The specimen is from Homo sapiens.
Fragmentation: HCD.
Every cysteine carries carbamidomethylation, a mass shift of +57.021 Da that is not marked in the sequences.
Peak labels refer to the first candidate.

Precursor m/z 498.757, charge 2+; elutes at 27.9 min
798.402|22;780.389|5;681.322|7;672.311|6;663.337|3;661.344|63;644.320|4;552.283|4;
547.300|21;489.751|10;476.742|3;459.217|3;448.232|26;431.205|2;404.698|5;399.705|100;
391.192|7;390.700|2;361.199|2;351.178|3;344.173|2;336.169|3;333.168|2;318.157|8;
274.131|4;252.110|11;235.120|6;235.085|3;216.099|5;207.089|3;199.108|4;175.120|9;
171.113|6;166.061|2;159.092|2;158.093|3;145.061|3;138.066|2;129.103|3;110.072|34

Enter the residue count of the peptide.
It has 8 residues.

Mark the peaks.
imm(H) (110.072) | y1-NH3 (158.093) | imm(W) (159.092) | a2 (171.113) | y1 (175.120) | b2 (199.108) | internal-PH (235.120) | internal-HN (252.110) | b3-H2O (318.157) | b3 (336.169) | y2-NH3 (344.173) | internal-HNV (351.178) | y2 (361.199) | y6-H2O²⁺ (390.700) | y6-NH3²⁺ (391.192) | y6²⁺ (399.705) | y3-NH3 (431.205) | y3 (448.232) | precursor-H2O²⁺ (489.751) | y4 (547.300) | y5-NH3 (644.320) | y5 (661.344) | y6-H2O (780.389) | y6 (798.402)

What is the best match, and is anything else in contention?
TPHNVSWR
Probability: 0.99

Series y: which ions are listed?
y1, y2, y3, y4, y5 and y6.

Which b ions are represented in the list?
b2 and b3.

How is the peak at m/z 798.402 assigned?
m/z 798.402 is identified as y6, representing the last 6 residues (HNVSWR), charge 1+.